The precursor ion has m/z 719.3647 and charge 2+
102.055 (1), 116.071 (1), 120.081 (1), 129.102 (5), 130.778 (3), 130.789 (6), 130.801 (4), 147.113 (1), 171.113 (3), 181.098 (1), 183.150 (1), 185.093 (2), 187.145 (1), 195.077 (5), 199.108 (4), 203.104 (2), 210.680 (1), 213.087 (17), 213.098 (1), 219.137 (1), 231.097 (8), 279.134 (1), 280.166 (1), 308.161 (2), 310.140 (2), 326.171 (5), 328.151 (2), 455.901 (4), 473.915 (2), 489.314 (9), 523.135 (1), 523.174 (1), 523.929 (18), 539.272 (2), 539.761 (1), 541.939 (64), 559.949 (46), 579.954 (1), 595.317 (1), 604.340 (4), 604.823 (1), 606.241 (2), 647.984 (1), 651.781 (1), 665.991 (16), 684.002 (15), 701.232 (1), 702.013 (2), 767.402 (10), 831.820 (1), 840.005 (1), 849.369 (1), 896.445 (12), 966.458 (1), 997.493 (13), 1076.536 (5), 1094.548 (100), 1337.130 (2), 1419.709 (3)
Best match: ETLPTEYDSRVK
Assignment confidence: near certain
PTMs: none
Formula: C62H100N16O23
Calculated mass: 1436.7147 Da
Explained intensity: 49%
Bond coverage: 8 of 11
Neutral mass: 1436.715 Da
Annotation:
102.06 a1
129.10 y1-H2O
147.11 y1
171.11 internal PT-CO
181.10 internal PT-H2O
199.11 internal PT
203.10 a2
213.09 b2-H2O
231.10 b2
310.14 internal PTE-H2O
326.17 b3-H2O
328.15 internal PTE
489.31 y4
595.32 y10-H2O++
604.34 y5
606.24 internal PTEYD
767.40 y6
896.45 y7
997.49 y8
1076.54 y9-H2O
1094.55 y9

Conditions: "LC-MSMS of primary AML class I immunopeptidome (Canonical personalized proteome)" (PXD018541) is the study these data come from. Species of origin: Homo sapiens. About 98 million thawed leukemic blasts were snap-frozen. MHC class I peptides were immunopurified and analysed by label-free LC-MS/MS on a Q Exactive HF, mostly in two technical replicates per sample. Recorded for this sample: material: leukemic blasts; clinical group: acute myeloid leukemia; extract: MHC class I peptides. Protease: none. Instrument = Q Exactive HF.